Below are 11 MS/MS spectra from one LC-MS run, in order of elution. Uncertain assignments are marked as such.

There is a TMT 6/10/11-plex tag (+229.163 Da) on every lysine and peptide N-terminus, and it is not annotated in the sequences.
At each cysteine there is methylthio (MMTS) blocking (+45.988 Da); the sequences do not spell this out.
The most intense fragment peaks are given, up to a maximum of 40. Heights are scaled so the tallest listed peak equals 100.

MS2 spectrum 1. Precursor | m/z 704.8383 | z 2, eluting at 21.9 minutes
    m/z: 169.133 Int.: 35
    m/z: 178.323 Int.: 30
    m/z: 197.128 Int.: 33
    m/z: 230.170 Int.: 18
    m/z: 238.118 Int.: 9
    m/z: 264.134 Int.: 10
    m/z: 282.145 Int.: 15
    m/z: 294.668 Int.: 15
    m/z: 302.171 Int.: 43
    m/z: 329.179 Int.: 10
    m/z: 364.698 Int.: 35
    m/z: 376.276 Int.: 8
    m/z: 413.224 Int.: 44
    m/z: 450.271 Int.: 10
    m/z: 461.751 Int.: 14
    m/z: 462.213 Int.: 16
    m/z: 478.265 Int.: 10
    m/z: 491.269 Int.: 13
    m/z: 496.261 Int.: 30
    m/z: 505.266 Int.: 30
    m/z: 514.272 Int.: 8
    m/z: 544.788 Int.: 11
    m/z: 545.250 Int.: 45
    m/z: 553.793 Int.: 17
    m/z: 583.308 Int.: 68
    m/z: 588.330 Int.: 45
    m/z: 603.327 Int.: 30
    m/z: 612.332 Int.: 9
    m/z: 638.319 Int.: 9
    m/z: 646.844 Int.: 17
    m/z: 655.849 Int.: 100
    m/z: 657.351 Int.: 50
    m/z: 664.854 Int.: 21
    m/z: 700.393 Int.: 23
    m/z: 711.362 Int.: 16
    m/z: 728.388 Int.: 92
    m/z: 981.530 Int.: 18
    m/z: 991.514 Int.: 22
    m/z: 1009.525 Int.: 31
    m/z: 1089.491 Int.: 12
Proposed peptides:
* RSDS(ph)APPSPVS	firm
Calculated mass: 1407.6598 Da | Precursor mass error: +1.6 ppm | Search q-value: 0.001 | Observed mass: 1407.662 Da
Assignments: 655.849 [precursor-H3PO4++], 728.388 [b5-H3PO4], 583.308 [y6], 657.351 [b4-H3PO4], 588.330 [b3], 545.250 [b8-H2O++], 413.224 [b6-H3PO4++], 302.171 [y3], 169.133 [internal PV-CO], 364.698 [b5-H3PO4++], 197.128 [internal PV], 1009.525 [b8-H3PO4], 505.266 [b8-H3PO4++], 603.327 [b10-H3PO4++], 230.170 [cleaved tag], 553.793 [b9-H3PO4++], 462.213 [b6++], 282.145 [internal PPS], 461.751 [b7-H3PO4++], 1089.491 [b8-H2O], 478.265 [internal PPSPV], 264.134 [internal PPS-H2O]

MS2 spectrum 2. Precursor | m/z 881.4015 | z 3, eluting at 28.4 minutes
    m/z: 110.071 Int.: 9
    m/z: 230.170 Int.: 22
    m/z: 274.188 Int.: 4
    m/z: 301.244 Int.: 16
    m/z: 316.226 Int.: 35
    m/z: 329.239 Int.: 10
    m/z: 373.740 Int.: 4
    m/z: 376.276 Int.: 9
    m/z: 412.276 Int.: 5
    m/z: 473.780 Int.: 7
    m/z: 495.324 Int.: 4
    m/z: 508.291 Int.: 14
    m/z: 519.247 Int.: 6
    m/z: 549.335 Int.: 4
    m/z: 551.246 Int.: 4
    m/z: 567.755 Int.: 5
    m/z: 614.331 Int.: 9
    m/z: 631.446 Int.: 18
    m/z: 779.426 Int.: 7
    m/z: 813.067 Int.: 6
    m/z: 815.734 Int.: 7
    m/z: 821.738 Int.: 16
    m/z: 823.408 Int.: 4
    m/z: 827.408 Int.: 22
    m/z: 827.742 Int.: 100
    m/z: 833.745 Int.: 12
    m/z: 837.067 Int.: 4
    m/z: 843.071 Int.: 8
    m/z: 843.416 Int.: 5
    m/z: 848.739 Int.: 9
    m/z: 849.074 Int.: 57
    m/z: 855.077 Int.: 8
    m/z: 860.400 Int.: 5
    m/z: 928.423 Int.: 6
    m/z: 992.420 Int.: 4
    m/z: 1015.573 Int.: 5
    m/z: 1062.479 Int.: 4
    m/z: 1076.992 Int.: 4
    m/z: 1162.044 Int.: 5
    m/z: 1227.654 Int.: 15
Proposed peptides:
* VM(ox)HTQCHSTPDS(ph)AEDVRK with an M+1 precursor	tentative
Observed mass: 2641.183 Da (M+1 peak)
Assignments: 316.226 [y3++], 230.170 [cleaved tag], 631.446 [y3], 301.244 [a1], 1227.654 [y9-H3PO4], 508.291 [y7-H3PO4++], 329.239 [b1], 614.331 [y9-H3PO4++], 376.276 [y1], 110.071 [immonium H], 473.780 [y6++], 412.276 [b2-CH4SO], 1015.573 [y7-H3PO4], 549.335 [b3-CH4SO], 373.740 [y4++]

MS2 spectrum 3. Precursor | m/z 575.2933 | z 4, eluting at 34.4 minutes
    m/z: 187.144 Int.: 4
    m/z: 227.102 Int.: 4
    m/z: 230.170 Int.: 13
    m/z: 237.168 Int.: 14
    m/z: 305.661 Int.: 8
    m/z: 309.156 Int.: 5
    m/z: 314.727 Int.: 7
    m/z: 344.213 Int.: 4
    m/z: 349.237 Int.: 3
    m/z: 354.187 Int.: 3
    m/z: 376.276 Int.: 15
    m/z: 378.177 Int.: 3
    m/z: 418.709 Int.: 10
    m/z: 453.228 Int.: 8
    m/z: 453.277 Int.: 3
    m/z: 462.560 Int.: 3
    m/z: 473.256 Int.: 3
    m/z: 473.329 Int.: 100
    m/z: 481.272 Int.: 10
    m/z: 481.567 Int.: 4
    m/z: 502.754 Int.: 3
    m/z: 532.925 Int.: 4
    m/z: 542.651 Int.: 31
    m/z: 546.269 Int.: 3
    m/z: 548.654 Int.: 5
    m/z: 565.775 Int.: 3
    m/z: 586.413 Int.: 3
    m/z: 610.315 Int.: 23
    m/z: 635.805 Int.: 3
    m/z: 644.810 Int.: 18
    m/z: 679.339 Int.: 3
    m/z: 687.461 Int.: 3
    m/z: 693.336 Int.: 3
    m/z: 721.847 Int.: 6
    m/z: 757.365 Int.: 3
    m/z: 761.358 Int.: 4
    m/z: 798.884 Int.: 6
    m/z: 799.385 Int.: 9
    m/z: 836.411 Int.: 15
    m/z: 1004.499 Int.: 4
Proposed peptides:
* NHEPEPASGAS(ph)PGATIPK	fair
* NHEPEPAS(ph)GASPGATIPK	speculative
Observed mass: 2297.144 Da
Assignments for the leading candidate: 473.329 [y2], 610.315 [b3], 644.810 [b11-H3PO4++], 836.411 [b5], 376.276 [y1], 237.168 [y2++], 230.170 [cleaved tag], 418.709 [b5++], 481.272 [b2], 305.661 [b3++], 721.847 [b13-H3PO4++], 227.102 [internal EP], 1004.499 [b7], 344.213 [b1], 687.461 [y4], 502.754 [b7++], 757.365 [b14-H3PO4++], 693.336 [b12-H3PO4++], 565.775 [b9-H2O++], 586.413 [y3], 354.187 [b4++], 453.277 [a2], 546.269 [b8++]

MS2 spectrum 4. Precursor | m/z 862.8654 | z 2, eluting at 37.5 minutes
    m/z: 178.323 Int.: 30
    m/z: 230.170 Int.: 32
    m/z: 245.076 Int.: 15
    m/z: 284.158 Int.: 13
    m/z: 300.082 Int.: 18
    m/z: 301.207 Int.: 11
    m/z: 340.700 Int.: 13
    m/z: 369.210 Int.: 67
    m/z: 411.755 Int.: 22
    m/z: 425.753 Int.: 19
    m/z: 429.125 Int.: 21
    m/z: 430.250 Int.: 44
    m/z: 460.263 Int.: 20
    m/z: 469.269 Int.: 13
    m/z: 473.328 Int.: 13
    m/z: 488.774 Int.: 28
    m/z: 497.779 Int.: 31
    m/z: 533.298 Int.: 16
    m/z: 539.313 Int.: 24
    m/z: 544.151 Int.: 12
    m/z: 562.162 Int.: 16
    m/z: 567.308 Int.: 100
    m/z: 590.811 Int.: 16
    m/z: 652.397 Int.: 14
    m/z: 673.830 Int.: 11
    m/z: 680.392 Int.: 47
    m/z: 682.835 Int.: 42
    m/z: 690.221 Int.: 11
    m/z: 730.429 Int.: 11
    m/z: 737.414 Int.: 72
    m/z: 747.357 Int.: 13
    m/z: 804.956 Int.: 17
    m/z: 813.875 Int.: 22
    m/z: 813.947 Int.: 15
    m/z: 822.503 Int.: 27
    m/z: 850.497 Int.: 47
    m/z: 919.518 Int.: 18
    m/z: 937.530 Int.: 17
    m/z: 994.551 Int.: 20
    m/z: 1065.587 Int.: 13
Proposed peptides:
* AEHLGLSGADS(ph)DED	firm
Calculated mass: 1723.7141 Da | Precursor mass error: +1.2 ppm | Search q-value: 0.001 | Observed mass: 1723.716 Da
Assignments: 567.308 [b3], 737.414 [b5], 680.392 [b4], 850.497 [b6], 430.250 [b2], 682.835 [b12-H3PO4++], 230.170 [cleaved tag], 497.779 [b8++], 488.774 [b8-H2O++], 822.503 [a6], 539.313 [a3], 813.875 [precursor-H3PO4++], 460.263 [b7-H2O++], 994.551 [b8], 919.518 [b7-H2O], 937.530 [b7], 533.298 [b9++], 590.811 [b10++], 562.162 [y5-H3PO4], 245.076 [y2-H2O], 652.397 [a4], 1065.587 [b9], 469.269 [b7++], 747.357 [b13-H3PO4++], 690.221 [y7-H3PO4], 301.207 [b1]

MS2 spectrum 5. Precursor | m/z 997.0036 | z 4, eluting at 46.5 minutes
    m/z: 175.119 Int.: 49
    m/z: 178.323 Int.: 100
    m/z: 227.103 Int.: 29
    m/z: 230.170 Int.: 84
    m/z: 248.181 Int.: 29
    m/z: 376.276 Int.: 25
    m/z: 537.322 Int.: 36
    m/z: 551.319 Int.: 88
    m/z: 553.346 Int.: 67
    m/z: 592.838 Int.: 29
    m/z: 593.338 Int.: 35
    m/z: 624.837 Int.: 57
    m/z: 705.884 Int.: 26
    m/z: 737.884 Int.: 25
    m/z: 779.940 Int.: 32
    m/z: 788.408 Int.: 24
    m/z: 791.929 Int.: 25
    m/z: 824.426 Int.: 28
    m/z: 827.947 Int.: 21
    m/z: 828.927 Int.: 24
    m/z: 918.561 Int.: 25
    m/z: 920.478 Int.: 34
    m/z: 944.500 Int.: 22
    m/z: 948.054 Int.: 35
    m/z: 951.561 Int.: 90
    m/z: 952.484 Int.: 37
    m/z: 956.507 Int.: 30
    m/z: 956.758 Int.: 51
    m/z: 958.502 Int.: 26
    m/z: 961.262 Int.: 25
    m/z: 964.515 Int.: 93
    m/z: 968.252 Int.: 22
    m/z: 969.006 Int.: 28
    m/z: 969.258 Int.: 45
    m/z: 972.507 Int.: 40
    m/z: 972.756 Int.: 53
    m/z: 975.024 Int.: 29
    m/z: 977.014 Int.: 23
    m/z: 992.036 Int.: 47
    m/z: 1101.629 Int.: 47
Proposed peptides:
* KEQAGQ(deam)M(ox)PETAAGEPTPEPPRTS(ph)SPTSLPPLAR with an M+1 precursor	tentative
* KEQ(deam)AGQM(ox)PETAAGEPTPEPPRTS(ph)SPTSLPPLAR with an M+1 precursor	tentative
Observed mass: 3983.985 Da (M+1 peak)
Assignments for the leading candidate: 951.561 [y9], 551.319 [b6++], 230.170 [cleaved tag], 553.346 [y5], 624.837 [b7++], 175.119 [y1], 992.036 [y19-H3PO4++], 1101.629 [b6], 952.484 [b14++], 779.940 [y15-H3PO4++], 737.884 [b9++], 828.927 [y15++], 788.408 [b10++]

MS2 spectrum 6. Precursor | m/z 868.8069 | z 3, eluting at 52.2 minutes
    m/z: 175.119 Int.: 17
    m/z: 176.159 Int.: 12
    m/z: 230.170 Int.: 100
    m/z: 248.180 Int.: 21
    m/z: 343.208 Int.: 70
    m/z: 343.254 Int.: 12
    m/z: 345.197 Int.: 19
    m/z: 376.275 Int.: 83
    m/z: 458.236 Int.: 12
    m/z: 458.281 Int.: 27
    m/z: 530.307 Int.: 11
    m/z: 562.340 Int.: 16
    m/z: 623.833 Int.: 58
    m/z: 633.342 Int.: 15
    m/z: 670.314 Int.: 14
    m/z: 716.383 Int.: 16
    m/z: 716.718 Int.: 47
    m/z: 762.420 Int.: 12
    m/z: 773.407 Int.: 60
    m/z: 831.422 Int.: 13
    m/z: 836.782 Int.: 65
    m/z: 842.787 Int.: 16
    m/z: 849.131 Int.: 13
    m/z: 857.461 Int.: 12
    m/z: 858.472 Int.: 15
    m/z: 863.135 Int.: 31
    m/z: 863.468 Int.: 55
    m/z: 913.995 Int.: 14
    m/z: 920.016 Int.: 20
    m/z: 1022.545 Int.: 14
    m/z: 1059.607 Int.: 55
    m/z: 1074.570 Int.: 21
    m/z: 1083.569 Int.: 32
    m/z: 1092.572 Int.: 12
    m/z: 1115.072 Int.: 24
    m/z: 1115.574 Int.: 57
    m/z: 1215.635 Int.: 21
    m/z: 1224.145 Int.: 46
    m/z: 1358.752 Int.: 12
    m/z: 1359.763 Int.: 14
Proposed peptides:
* LDKEN(deam)AIDRAEQAEADK	tentative
* LDKEN(deam)ALDRAEQAEADK	tentative
Observed mass: 2603.399 Da
Assignments for the leading candidate: 230.170 [cleaved tag], 376.275 [y1], 773.407 [y12++], 623.833 [y9++], 1115.574 [b16++ isotope], 1059.607 [b5], 863.468 [precursor-NH3+++ isotope], 863.135 [precursor-NH3+++], 458.281 [b2], 1115.072 [b16++], 562.340 [y3], 716.383 [y15+++], 1359.763 [b8 isotope], 1358.752 [b8], 343.254 [b1], 762.420 [y5], 530.307 [b5++]

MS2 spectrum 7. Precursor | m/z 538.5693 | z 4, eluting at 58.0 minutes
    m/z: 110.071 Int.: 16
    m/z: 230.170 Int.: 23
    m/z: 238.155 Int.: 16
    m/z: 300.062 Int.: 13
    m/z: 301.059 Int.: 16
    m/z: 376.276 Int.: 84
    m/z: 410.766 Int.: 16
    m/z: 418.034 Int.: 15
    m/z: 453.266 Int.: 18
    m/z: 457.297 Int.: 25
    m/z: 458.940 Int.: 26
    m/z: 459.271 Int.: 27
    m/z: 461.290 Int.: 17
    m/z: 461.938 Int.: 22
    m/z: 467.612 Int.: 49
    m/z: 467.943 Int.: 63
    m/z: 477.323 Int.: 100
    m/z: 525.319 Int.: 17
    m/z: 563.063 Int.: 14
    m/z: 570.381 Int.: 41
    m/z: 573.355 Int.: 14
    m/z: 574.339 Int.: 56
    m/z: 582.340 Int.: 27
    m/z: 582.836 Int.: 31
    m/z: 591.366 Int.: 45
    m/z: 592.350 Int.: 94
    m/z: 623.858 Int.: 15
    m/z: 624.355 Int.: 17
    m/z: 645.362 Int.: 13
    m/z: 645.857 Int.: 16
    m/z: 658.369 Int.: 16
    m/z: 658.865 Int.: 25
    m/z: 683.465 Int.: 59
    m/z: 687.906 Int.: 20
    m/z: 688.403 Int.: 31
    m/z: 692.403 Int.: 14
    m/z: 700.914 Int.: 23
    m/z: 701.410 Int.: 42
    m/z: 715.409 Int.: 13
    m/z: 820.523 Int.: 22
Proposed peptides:
* VQLLHTQN(-nh3)TSLINTK	tentative
* VQLLHTQ(-nh3)NTSLINTK	speculative
* VQLLHTQNTSLIN(-nh3)TK	speculative
Observed mass: 2150.248 Da
Assignments for the leading candidate: 477.323 [y2], 376.276 [y1], 683.465 [b4], 574.339 [y3-NH3], 591.366 [y3], 570.381 [b3], 658.865 [b10-H2O++], 457.297 [b2], 230.170 [cleaved tag], 820.523 [b5], 525.319 [b7++], 624.355 [b9++], 461.290 [b6++], 410.766 [b5++], 110.071 [immonium H], 573.355 [y3-H2O], 715.409 [b11-H2O++]

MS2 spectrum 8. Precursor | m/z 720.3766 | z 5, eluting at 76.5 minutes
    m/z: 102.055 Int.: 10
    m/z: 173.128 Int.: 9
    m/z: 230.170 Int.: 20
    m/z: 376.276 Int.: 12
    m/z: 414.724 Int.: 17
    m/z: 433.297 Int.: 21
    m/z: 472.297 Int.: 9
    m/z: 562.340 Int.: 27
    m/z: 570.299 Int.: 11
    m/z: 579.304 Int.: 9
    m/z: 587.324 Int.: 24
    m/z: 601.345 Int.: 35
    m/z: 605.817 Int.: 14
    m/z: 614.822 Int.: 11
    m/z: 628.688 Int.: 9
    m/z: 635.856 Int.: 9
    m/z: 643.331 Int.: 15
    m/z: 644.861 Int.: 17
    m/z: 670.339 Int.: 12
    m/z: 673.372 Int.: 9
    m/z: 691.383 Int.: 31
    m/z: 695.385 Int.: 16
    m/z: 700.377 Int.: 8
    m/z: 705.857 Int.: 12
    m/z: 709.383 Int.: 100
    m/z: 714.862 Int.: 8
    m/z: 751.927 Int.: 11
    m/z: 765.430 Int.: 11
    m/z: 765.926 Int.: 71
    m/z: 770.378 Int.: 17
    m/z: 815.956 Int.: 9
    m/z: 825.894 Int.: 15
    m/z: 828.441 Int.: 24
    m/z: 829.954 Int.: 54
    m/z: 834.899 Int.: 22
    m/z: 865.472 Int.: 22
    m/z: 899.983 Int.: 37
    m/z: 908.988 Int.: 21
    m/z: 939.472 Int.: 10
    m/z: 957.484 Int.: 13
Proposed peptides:
* Q(-nh3)IDQEKSELQASLEEAEASLEHEEGK	speculative
* QIDQ(-nh3)EKSELQASLEEAEASLEHEEGK	speculative
Observed mass: 3596.847 Da
Assignments for the leading candidate: 899.983 [b12++], 691.383 [y4], 562.340 [y3], 828.441 [y5], 834.899 [y13-H2O++], 433.297 [y2], 230.170 [cleaved tag], 414.724 [y5++], 770.378 [y12-H2O++], 605.817 [y9-H2O++], 957.484 [y6], 376.276 [y1], 705.857 [y11-H2O++], 670.339 [y10-H2O++], 614.822 [y9++], 570.299 [y8-H2O++], 939.472 [y6-H2O], 102.055 [immonium E], 579.304 [y8++], 635.856 [b7++], 673.372 [y4-H2O], 700.377 [b8++], 714.862 [y11++]

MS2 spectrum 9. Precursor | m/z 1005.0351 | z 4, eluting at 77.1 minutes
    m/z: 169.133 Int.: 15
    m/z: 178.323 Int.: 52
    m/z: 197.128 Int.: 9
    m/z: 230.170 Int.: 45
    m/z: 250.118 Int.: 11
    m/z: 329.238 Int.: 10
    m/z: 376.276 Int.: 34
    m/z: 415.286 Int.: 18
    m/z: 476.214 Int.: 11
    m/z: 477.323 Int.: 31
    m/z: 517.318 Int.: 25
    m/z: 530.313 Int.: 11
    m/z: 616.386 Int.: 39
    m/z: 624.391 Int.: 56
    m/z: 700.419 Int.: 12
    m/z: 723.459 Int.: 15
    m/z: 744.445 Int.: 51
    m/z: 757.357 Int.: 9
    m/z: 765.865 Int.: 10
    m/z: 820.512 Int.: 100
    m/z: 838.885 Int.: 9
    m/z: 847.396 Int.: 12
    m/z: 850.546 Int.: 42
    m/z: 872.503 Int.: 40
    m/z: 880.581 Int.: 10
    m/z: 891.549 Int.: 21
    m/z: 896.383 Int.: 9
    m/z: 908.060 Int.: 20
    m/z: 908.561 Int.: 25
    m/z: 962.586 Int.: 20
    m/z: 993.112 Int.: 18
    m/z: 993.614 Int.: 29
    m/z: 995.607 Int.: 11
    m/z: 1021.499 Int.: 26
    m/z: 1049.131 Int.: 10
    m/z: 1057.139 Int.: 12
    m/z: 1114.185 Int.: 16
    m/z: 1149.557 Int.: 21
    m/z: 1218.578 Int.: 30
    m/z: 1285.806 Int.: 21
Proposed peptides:
* VSTVQQCQS(ph)PTNYLQGLN(deam)GKPIIAAPVFTK	good
Calculated mass: 4016.1125 Da | Precursor mass error: -0.3 ppm | Observed mass: 4016.111 Da
Assignments: 820.512 [y5], 624.391 [y3], 744.445 [b5], 230.170 [cleaved tag], 850.546 [y12++], 872.503 [b6], 616.386 [b4], 376.276 [y1], 477.323 [y2], 1218.578 [b9-H3PO4], 993.614 [y15++ isotope], 1021.499 [b7], 517.318 [b3], 908.561 [y13++ isotope], 1149.557 [b8], 1285.806 [y10], 891.549 [y6], 962.586 [y7], 908.060 [y13++], 993.112 [y15++], 415.286 [internal GK], 723.459 [y4], 169.133 [internal PV-CO], 1057.139 [y16++], 476.214 [internal PTNY], 530.313 [internal N(deam)GK], 329.238 [b1], 197.128 [internal PV]

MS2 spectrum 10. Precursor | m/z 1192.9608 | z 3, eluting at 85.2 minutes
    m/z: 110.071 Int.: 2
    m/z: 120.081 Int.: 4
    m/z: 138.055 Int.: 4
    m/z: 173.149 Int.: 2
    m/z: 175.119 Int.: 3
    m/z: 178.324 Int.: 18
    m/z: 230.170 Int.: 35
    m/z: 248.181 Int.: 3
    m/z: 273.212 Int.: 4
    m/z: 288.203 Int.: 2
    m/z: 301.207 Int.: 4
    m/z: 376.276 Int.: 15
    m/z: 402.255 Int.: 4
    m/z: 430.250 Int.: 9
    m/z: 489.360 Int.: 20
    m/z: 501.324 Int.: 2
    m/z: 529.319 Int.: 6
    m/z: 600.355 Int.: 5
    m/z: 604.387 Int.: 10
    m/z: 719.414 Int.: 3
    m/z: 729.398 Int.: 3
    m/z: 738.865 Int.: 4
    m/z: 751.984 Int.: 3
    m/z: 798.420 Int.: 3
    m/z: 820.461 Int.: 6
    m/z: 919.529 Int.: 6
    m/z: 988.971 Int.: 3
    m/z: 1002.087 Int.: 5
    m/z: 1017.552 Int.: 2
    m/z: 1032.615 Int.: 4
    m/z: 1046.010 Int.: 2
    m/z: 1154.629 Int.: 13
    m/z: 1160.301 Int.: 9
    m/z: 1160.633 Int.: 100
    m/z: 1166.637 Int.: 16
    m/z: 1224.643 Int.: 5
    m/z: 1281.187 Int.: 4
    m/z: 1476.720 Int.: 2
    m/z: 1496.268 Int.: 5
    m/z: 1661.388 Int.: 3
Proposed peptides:
* AEVAES(ph)KCGDLEEELKIVTNNLK with an M+2 precursor	fair
* AEVAESKCGDLEEELKIVT(ph)NN(deam)LK with an M+1 precursor	speculative
Observed mass: 3575.861 Da (M+2 peak)
Assignments for the leading candidate: 230.170 [cleaved tag], 489.360 [y2], 376.276 [y1], 430.250 [b2], 529.319 [b3], 600.355 [b4], 738.865 [b10-H3PO4++], 273.212 [a1], 301.207 [b1], 402.255 [a2], 798.420 [b6-H3PO4], 729.398 [b5], 988.971 [b14-H3PO4++], 501.324 [a3], 1476.720 [b10-H3PO4]

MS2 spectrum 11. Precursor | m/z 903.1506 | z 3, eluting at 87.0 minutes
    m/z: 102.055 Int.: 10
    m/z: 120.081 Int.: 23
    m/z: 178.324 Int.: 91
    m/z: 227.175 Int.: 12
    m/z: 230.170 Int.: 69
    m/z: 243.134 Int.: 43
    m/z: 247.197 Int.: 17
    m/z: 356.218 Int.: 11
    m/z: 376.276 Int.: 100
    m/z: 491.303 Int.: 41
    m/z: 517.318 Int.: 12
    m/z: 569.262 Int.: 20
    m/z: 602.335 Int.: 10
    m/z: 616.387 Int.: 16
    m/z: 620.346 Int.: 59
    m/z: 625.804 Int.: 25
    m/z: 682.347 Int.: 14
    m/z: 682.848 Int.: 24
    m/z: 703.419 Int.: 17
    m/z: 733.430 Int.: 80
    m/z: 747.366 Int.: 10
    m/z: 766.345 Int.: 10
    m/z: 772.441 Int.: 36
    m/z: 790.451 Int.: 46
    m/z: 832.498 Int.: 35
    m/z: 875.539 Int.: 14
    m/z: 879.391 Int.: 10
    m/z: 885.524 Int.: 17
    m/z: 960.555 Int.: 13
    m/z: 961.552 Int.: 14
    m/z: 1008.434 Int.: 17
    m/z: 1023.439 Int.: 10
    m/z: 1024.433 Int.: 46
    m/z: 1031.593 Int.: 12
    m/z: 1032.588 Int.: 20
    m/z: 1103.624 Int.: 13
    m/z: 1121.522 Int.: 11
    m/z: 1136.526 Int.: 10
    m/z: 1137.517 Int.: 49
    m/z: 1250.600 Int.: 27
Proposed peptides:
* Q(deam)FEMEELILELAAQVLEDK	good
Calculated mass: 2706.4443 Da | Precursor mass error: -5.3 ppm | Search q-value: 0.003 | Observed mass: 2706.430 Da
Assignments: 376.276 [y1], 733.430 [y4], 230.170 [cleaved tag], 620.346 [y3], 243.134 [internal EL], 491.303 [y2], 832.498 [y5], 120.081 [immonium F], 961.552 [y6 isotope], 960.555 [y6], 1031.593 [y7], 227.175 [internal LI], 356.218 [internal ELI], 102.055 [immonium E], 602.335 [y3-H2O]

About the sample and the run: The sample comes from Mus musculus. Digested with trypsin. Source instrument: Orbitrap Fusion Lumos.